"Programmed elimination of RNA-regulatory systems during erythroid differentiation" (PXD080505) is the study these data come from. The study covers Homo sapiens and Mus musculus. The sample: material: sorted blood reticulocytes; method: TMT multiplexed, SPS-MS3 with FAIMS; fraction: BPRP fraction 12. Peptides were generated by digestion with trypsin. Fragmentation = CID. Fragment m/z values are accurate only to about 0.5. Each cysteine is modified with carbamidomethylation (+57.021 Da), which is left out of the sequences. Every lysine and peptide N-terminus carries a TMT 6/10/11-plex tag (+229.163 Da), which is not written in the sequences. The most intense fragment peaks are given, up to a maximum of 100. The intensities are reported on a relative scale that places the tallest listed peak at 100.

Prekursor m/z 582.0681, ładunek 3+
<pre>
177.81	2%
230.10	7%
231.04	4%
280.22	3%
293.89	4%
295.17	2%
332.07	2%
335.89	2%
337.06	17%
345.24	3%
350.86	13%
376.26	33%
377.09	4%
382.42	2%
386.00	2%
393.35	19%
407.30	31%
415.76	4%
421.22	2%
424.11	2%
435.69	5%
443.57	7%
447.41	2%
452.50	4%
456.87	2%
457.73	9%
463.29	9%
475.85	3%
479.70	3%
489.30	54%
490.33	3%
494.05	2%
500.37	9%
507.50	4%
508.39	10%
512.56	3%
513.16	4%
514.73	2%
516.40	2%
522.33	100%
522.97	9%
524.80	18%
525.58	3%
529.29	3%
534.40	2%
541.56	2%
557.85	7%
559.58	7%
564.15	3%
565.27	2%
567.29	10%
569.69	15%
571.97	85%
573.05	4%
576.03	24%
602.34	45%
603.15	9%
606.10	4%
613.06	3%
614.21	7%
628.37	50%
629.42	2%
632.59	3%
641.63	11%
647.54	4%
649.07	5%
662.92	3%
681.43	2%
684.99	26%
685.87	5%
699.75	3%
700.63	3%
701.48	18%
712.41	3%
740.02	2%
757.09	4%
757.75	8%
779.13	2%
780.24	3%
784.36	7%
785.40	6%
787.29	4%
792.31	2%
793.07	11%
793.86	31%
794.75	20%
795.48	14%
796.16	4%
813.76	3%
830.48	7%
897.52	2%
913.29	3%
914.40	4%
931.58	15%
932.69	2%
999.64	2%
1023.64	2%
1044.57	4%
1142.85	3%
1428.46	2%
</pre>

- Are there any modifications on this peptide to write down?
  The answer is no.

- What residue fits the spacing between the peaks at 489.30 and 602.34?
  The distance between the peaks is 113.04, which fits the residue mass of leucine or isoleucine (L/I), 113.08.

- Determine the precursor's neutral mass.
  From (m/z − 1.00728) × 3 we get 1743.182 Da.

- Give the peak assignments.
  - y1 +K, 376.26
- y2 +L, 489.30
- y3 +I, 602.34
- y4 +V, 701.48
- y5 +E, 830.48
- y5²⁺, 415.76
- y6 +T, 931.58
- y7 +L, 1044.57
- y7²⁺, 522.97
- b2 +KL, 700.63
- b2²⁺, 350.86
- b3²⁺ +L, 407.30
- b5²⁺ +TE, 522.33
- b6 +V, 1142.85
- b6²⁺, 571.97
- b7²⁺ +I, 628.37
- b8²⁺ +L, 684.99
- b3-H2O, 795.48
- precursor-H2O³⁺, 576.03
- y1 iso1, 377.09
- y2 iso1, 490.33
- y3 iso1, 603.15
- y6 iso1, 932.69

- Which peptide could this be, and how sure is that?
  KLLTEVILK, 99%

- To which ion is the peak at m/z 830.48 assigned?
  m/z 830.48: y5, the last 5 residues (EVILK), charge 1+.

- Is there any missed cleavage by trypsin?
  Yes: after K1 (1 in all).